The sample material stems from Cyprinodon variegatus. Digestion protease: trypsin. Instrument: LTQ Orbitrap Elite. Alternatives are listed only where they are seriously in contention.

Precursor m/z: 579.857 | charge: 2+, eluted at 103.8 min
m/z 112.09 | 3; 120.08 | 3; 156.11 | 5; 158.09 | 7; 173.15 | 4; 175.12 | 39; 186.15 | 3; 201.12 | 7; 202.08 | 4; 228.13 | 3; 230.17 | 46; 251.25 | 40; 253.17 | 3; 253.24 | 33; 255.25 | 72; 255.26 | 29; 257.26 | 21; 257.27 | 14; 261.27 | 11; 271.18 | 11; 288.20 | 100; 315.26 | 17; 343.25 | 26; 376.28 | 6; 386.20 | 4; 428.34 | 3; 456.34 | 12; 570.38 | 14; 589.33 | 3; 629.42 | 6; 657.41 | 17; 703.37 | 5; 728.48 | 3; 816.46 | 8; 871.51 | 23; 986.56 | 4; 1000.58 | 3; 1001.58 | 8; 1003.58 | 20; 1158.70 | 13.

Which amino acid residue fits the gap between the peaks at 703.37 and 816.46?
With a residue mass of 113.08, leucine or isoleucine (L/I) matches the gap of 113.09.

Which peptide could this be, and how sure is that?
(tmt)-LINSVDIR (99%)

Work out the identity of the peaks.
112.09 = imm. R-NH3 | 158.09 = y1-NH3 | 175.12 = y1 | 202.08 = internal NS | 228.13 = internal IN | 230.17 = tag ion | 271.18 = y2-NH3 | 288.20 = y2 | 315.26 = a1 | 343.25 = b1 | 386.20 = y3-NH3 | 428.34 = a2 | 456.34 = b2 | 570.38 = b3 | 589.33 = y5 | 629.42 = a4 | 657.41 = b4 | 703.37 = y6 | 816.46 = y7 | 871.51 = b6 | 1158.70 = p